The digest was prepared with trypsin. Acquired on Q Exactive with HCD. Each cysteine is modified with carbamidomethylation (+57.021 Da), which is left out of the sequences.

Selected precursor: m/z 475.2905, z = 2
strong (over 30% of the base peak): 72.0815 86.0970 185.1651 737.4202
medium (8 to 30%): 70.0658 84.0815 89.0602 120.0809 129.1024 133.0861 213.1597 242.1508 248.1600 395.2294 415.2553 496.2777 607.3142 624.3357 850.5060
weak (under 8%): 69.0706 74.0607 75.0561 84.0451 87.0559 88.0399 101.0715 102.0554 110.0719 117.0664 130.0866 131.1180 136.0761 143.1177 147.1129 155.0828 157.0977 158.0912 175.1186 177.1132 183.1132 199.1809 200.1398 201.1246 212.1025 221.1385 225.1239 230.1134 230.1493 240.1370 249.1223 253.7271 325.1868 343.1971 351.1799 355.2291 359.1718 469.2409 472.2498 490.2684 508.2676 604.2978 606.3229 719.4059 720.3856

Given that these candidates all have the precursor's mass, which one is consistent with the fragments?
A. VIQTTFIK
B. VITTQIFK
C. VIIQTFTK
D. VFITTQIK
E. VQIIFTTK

Option C.

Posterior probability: 0.99
Identified fragments:
- 72.0815: V immonium
- 74.0607: T immonium
- 84.0451: Q-NH3 immonium
- 84.0815: K-NH3 immonium
- 86.0970: L/I immonium
- 101.0715: Q immonium
- 120.0809: F immonium
- 129.1024: y1-H2O
- 130.0866: y1-NH3
- 147.1129: y1
- 185.1651: a2
- 212.1025: QT-H2O internal
- 213.1597: b2
- 230.1134: QT internal
- 230.1493: y2-H2O
- 242.1508: IQ internal
- 248.1600: y2
- 249.1223: TF internal
- 325.1868: IQT-H2O internal
- 343.1971: IQT internal
- 395.2294: y3
- 490.2684: IQTF internal
- 496.2777: y4
- 606.3229: y5-H2O
- 607.3142: y5-NH3
- 624.3357: y5
- 719.4059: y6-H2O
- 737.4202: y6
- 850.5060: y7